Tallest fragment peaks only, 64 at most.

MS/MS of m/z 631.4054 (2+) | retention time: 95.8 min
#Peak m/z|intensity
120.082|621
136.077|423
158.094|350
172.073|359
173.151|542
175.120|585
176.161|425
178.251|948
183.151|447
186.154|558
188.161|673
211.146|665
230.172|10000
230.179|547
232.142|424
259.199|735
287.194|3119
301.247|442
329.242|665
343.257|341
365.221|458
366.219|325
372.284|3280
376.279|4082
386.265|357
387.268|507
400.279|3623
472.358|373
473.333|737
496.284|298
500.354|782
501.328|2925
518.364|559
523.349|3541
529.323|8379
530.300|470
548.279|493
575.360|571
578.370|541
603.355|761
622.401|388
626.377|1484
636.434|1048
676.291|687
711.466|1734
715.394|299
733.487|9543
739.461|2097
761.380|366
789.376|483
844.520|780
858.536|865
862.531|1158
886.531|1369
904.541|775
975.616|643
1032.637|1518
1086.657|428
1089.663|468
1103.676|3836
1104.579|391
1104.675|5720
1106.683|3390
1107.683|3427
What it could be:
1. (+229.16)-GLEPLFK(+229.16) | almost certain
Chemical formula: C55[13C]8H102N10[15N]2O14 | Monoisotopic mass: 1260.7848 Da | Error: +9.1 ppm | Cleavages seen: 6 of 6 | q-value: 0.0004 | Protein: Glycerol kinase (glpK, B8FXS7) | Location: 118-124 | Protein's organism: Desulfitobacterium hafniense | Neutral mass: 1260.796 Da | Residues the ladder does not order: none
Peak identities: 230.17 cleaved tag | 733.49 y4 | 529.32 b3 | 376.28 y1 | 400.28 b2 | 523.35 y2 | 372.28 a2 | 287.19 b1 | 501.33 a3 | 739.46 b5 | 711.47 a5 | 626.38 b4 | 886.53 b6 | 862.53 y5 | 636.43 y3 | 858.54 a6 | 844.52 y5-H2O | 259.20 a1 | 211.15 PL internal | 975.62 y6 | 120.08 immonium F | 183.15 PL-CO internal | 622.40 parent-H2O++

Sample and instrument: The biological source of the sample is Desulfitobacterium hafniense DCB-2. Experimental condition: strain: DCB-2; material: cells; extract: OFF-Gel peptide fraction; fraction: 07. Digestion enzyme: trypsin. Note that the data were acquired on Orbitrap Fusion Lumos with HCD fragmentation.